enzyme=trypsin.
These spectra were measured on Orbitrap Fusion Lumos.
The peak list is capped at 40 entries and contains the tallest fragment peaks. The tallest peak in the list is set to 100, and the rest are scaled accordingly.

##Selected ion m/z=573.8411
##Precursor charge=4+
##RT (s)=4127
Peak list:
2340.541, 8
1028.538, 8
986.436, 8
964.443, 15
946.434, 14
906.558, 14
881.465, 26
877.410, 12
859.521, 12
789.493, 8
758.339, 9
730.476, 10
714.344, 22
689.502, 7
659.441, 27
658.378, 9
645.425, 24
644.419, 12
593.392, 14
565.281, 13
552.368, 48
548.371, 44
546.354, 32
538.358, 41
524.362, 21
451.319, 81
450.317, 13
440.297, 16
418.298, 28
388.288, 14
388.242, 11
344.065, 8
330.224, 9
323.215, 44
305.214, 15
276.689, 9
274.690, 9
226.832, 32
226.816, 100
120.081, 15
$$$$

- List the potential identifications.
  * [+304.2071]-IQIAEQSQLAPASVTK[+304.2071] (firm)

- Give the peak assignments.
  y2++ 276.689; cleaved tag 305.214; b1 418.298; y1 451.319; b2 546.354; y2 552.368; b3 659.441; b4 730.476; b5 859.521; y6 906.558
Another precursor seems to contribute: [+304.2071]-YMDYSLPPK[+304.2071] (3+), giving y2 548.371; y3 645.425; b3 714.344; b4 877.410; b5 964.443